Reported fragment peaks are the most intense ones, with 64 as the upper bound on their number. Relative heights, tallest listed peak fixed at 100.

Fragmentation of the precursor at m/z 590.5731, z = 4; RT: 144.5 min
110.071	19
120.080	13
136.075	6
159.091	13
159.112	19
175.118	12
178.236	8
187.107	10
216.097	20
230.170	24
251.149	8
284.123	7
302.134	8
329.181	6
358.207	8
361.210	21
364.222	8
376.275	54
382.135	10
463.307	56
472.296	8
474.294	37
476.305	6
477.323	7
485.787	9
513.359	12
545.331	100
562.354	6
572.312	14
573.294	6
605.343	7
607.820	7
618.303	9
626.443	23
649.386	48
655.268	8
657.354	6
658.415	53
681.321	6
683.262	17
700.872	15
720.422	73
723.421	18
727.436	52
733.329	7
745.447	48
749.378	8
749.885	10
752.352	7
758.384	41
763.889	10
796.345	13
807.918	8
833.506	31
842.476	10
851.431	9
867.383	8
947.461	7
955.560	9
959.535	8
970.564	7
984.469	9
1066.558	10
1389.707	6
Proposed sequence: (tmt)-MIALSVDSVEDHLAWSK(tmt), secure, 99%
PTMs: a TMT 6/10/11-plex tag on the N-terminus and a TMT 6/10/11-plex tag on K17 | Monoisotopic mass: 2358.2659 Da | Cleavages seen: 15 of 16 | From protein: Peroxiredoxin-6 (PRDX6, A0ABI7WE97) | Taxon: Felis catus | Measured neutral mass: 2358.263 Da
Peak labels:
376.28,y1 +K(tmt)
463.31,y2 +S
649.39,y3 +W
720.42,y4 +A
833.51,y5 +L
970.56,y6 +H
485.79,y6++
607.82,y8++ +ED
657.35,y9++ +V
700.87,y10++ +S
758.38,y11++ +D
807.92,y12++ +V
851.43,y13++ +S
361.21,b1 +(tmt)-M
474.29,b2 +I
545.33,b3 +A
658.42,b4 +L
745.45,b5 +S
959.54,b7 +VD
1389.71,b11
763.89,b12++ +H
749.38,y11-H2O++
727.44,b5-H2O
159.11,SV-CO internal
187.11,SV internal
251.15,HL internal
284.12,SVD-H2O internal
302.13,SVD internal
382.14,EDH internal
110.07,immonium H
159.09,immonium W
230.17,whole tag
749.89,y11-H2O++ isotope

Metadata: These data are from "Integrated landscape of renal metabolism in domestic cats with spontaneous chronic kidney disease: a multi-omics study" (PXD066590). The sample analysed here came from Felis catus. Sample conditions: material: kidney cortex. The sample was digested using trypsin. Spectrometer: Orbitrap Fusion Lumos.